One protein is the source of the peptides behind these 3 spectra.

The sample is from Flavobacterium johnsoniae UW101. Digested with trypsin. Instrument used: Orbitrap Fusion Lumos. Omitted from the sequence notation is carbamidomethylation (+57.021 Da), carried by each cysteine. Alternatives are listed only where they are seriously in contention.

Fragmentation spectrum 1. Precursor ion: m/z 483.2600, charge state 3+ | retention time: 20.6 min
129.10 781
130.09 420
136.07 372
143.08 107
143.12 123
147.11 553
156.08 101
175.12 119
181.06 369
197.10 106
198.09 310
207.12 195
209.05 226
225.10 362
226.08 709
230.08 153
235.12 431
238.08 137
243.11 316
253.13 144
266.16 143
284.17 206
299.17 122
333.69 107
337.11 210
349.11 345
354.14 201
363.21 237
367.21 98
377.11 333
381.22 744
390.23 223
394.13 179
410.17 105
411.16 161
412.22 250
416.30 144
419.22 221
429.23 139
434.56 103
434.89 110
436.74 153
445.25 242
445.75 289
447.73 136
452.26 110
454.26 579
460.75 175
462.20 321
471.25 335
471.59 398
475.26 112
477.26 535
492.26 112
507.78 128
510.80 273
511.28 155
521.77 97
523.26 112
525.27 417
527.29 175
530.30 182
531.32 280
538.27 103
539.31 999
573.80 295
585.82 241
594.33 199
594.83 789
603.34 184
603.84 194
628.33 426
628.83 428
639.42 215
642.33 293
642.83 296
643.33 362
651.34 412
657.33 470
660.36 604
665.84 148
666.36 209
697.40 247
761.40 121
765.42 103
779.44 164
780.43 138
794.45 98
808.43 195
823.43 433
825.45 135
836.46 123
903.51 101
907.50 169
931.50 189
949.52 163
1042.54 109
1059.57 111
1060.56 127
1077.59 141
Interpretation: QNQGLQIREPHK
Estimated confidence: 99%
Fragment assignments:
- y1, 147.11
- y2, 284.17
- y3, 381.22
- y5, 666.36
- y5^2, 333.69
- y6, 779.44
- y6^2, 390.23
- y7, 907.50
- y7^2, 454.26
- y8^2, 510.80
- y9^2, 539.31
- y10^2, 603.34
- y11^2, 660.36
- b2, 243.11
- b11^2, 651.34
- y1-H2O, 129.10
- y1-NH3, 130.09
- y2-H2O, 266.16
- y3-H2O, 363.21
- y7-H2O^2, 445.25
- y7-NH3^2, 445.75
- y9-H2O^2, 530.30
- y10-H2O^2, 594.33
- y10-NH3^2, 594.83
- b2-H2O, 225.10
- b2-NH3, 226.08
- b3-NH3, 354.14
- b4-H2O, 410.17
- b4-NH3, 411.16
- b5-H2O, 523.26
- b8-H2O^2, 460.75
- b9-H2O^2, 525.27
- b10-H2O^2, 573.80
- b11-H2O^2, 642.33
- p-H2O^3, 477.26
- internal PH-CO, 207.12
- internal PH, 235.12
- internal QGL, 299.17
- internal QIRE, 527.29
- y10^2 13C, 603.84
- b11-H2O^2 13C, 642.83
- b11-H2O^2 13C2, 643.33

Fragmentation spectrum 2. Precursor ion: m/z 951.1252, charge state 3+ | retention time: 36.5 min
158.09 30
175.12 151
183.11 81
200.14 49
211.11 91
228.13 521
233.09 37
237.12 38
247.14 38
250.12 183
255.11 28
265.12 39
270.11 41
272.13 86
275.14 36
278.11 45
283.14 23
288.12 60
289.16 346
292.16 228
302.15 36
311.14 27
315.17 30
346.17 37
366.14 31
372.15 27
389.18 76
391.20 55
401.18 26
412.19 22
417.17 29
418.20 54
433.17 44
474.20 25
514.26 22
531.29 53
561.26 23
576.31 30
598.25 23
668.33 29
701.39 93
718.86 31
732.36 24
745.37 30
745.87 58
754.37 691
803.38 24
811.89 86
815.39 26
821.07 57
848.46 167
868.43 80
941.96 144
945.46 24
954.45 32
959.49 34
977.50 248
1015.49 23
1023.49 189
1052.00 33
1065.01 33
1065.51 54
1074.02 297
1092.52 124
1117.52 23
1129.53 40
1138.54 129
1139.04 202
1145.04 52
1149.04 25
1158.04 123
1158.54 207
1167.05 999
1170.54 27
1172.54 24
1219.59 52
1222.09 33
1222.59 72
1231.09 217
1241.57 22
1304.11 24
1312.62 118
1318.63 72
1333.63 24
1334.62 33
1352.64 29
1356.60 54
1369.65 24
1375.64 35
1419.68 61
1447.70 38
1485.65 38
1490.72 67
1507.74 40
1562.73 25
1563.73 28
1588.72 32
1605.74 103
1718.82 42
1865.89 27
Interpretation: INYKGETYFIDATSRDEFGLIENR
Estimated confidence: 99%
Fragment assignments:
- y1, 175.12
- y2, 289.16
- y3, 418.20
- y4, 531.29
- y6, 701.39
- y7, 848.46
- y8, 977.50
- y9, 1092.52
- y11^2, 668.33
- y12^2, 718.86
- y13, 1507.74
- y13^2, 754.37
- y14^2, 811.89
- y15^2, 868.43
- y16^2, 941.96
- y17^2, 1023.49
- y18^2, 1074.02
- y19^2, 1138.54
- y20^2, 1167.05
- y21^2, 1231.09
- y21^3, 821.07
- y22^2, 1312.62
- y23^2, 1369.65
- b2, 228.13
- b3, 391.20
- b5, 576.31
- y1-NH3, 158.09
- y2-NH3, 272.13
- y3-NH3, 401.18
- y4-NH3, 514.26
- y8-H2O, 959.49
- y11-NH3, 1318.63
- y12-NH3, 1419.68
- y13-NH3, 1490.72
- y13-H2O^2, 745.37
- y13-NH3^2, 745.87
- y14-NH3, 1605.74
- y14-NH3^2, 803.38
- y15-NH3, 1718.82
- y16-NH3, 1865.89
- y18-H2O^2, 1065.01
- y18-NH3^2, 1065.51
- y19-H2O^2, 1129.53
- y20-H2O^2, 1158.04
- y20-NH3^2, 1158.54
- y21-H2O^2, 1222.09
- y21-NH3^2, 1222.59
- y22-NH3^2, 1304.11
- b2-NH3, 211.11
- a2, 200.14
- p-NH3^3, 945.46
- internal TY-CO, 237.12
- internal NY-CO, 250.12
- internal TY, 265.12
- internal GET-H2O, 270.11
- internal NY, 278.11
- internal YF-CO, 283.14
- internal GET, 288.12
- internal YK, 292.16
- internal YF, 311.14
- internal KGE, 315.17
- internal TYF, 412.19
- y19^2 13C, 1139.04

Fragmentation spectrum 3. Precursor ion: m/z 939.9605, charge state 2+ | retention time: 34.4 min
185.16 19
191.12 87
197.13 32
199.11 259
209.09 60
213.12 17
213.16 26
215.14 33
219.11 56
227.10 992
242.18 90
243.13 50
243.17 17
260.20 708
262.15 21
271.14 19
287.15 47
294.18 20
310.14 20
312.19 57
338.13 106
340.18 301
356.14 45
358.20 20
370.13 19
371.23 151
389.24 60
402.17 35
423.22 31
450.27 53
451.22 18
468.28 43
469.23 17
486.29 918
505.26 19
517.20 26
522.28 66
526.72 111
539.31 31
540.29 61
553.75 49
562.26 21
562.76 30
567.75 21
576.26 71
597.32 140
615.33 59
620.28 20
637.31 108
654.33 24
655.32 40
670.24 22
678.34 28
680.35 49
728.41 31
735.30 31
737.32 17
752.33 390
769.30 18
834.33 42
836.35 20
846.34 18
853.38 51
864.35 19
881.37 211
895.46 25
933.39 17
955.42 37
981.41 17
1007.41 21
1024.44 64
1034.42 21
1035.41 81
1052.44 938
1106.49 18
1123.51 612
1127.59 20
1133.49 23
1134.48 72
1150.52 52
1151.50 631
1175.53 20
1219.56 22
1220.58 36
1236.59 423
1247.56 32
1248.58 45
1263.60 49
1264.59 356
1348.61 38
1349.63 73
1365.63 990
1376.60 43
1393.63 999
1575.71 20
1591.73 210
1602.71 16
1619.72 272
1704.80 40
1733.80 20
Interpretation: AFFRDDEGNVLEPEIK
Estimated confidence: 99%
Fragment assignments:
- y2, 260.20
- y3, 389.24
- y4, 486.29
- y5, 615.33
- y6, 728.41
- y10, 1127.59
- b2, 219.11
- b4, 522.28
- b5, 637.31
- b6, 752.33
- b7, 881.37
- b9, 1052.44
- b9^2, 526.72
- b10, 1151.50
- b10^2, 576.26
- b11, 1264.59
- b12, 1393.63
- b14, 1619.72
- y2-H2O, 242.18
- y2-NH3, 243.17
- y3-H2O, 371.23
- y4-H2O, 468.28
- y5-H2O, 597.32
- b4-NH3, 505.26
- b5-NH3, 620.28
- b6-NH3, 735.30
- b7-NH3, 864.35
- b9-H2O, 1034.42
- b9-NH3, 1035.41
- b10-H2O, 1133.49
- b10-NH3, 1134.48
- b10-NH3^2, 567.75
- b11-NH3, 1247.56
- b12-NH3, 1376.60
- b14-NH3, 1602.71
- a2, 191.12
- a7, 853.38
- a9, 1024.44
- a10, 1123.51
- a11, 1236.59
- a12, 1365.63
- a14, 1591.73
- internal VL-CO, 185.16
- internal EP-CO, 199.11
- internal EP-H2O, 209.09
- internal VL, 213.16
- internal LE-CO, 215.14
- internal EP, 227.10
- internal LE, 243.13
- internal GNV, 271.14
- internal EPE-H2O, 338.13
- internal LEP, 340.18
- internal EPE, 356.14
- internal LEPE, 469.23

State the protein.
DUF3857 domain-containing protein (Fjoh_1568, A5FJM6).

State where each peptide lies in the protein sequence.
AFFRDDEGNVLEPEIK (203-218), INYKGETYFIDATSRDEFGLIENR (383-406), QNQGLQIREPHK (419-430).

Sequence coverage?
52 of 673 residues covered (8%).